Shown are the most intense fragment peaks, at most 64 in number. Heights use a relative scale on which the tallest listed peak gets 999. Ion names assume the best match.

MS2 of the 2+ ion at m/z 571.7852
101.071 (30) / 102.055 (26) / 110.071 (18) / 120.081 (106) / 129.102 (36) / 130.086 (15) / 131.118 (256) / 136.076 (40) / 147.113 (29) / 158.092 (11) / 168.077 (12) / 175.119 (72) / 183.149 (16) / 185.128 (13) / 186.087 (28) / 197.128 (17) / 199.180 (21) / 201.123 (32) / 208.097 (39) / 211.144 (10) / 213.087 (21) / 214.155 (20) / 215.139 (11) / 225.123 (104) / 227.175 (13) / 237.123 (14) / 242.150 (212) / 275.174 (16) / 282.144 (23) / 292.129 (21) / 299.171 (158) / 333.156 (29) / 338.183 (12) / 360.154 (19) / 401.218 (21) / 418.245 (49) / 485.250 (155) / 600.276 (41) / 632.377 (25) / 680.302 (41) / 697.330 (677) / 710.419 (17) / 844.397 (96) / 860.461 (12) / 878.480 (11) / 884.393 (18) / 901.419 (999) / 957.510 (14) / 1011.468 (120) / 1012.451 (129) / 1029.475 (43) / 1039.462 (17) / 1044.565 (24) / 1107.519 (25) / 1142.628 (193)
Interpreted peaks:
175.119: y1+
338.183: y2+
485.250: y3+
600.276: y4+
697.330: y5+
844.397: y6+
901.419: y7+
1029.475: y8+
242.150: b2+
299.171: b3+
158.092: y1-NH3+
292.129: y4-NH3++
680.302: y5-NH3+
884.393: y7-NH3+
1011.468: y8-H2O+
1012.451: y8-NH3+
225.123: b2-NH3+
282.144: b3-NH3+
214.155: a2+
186.087: int. QG
213.087: int. PD
333.156: int. QGF
360.154: int. FPD
101.071: imm. Q
120.081: imm. F
136.076: imm. Y
Interpretation: LQGFPDFYR (firm, 99%)
Calculated mass: 1141.5556 Da; Mass error: +0.2 ppm; Share of listed intensity explained: 76%; Backbone bonds with an ion: 8 of 8; Observed mass: 1141.556 Da

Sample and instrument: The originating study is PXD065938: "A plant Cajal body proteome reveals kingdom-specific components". The analysed material came from Nicotiana benthamiana. Sample details: material: leaf nuclear fractions and isolated Cajal bodies; extract: fluorescence-activated sorted nuclei and particles, crosslink reversed; method: label-free, Orbitrap Exploris 480, top20 HCD; pooled peak list. Proteins were cut into peptides with trypsin. Fragment m/z values are singly charged equivalents where a charge could be assigned, and as recorded otherwise.